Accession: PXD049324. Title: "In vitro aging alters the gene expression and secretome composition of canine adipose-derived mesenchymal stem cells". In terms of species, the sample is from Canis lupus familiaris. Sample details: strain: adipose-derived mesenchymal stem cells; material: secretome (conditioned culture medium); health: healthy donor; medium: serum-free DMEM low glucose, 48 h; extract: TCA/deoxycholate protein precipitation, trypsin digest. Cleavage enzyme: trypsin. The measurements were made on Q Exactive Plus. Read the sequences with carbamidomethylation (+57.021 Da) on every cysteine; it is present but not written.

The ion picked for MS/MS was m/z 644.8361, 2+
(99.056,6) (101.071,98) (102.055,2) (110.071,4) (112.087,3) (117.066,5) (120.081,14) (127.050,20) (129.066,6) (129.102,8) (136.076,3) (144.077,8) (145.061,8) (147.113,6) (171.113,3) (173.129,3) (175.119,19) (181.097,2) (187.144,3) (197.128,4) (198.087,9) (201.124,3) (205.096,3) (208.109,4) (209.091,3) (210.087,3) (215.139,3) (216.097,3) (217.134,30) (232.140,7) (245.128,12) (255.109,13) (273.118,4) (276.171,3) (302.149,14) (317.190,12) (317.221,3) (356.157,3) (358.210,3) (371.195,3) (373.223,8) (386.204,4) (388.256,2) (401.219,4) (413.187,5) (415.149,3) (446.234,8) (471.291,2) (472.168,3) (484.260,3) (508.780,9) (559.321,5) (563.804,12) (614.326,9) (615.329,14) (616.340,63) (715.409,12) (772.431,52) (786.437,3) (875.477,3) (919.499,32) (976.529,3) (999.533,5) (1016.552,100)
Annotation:
101.071 immonium Q
102.055 immonium E
112.087 immonium R-17
117.066 a2
120.081 immonium F
127.050 b2-18
145.061 b2
171.113 int(GL)
175.119 y1
198.087 int(SQ-18)
205.096 int(FG)
216.097 int(SQ)
217.134 int(PF-28)
245.128 int(PF)
255.109 b3-18
273.118 b3
302.149 int(PFG)
317.190 y3
358.210 y7^2+
371.195 int(GLEA)
401.219 int(PFGV)
446.234 y4
508.780 y10^2+
559.321 y5
563.804 y11-18^2+
616.340 y6
715.409 y7
772.431 y8
919.499 y9
999.533 y10-17
1016.552 y10
Candidates, best first:
1. GSQPFGVGLEAAR: firm
Modifications: none; Molecular formula: C56H89N17O18; Explained intensity: 80%; Bond coverage: 10 of 12; Organism: Canis lupus